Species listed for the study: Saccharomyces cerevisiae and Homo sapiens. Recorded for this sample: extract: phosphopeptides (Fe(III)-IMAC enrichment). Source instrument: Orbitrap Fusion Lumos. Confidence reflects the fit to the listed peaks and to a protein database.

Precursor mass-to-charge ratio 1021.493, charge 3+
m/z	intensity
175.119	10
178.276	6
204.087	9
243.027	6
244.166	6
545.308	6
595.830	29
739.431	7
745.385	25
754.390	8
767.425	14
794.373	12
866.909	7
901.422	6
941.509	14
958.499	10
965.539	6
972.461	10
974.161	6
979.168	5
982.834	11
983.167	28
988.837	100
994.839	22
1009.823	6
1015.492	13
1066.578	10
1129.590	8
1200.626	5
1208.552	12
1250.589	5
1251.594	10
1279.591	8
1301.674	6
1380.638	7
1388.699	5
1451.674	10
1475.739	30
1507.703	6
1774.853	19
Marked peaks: nothing assigned
Suggested sequence: unassigned
Measured neutral mass: 3061.457 Da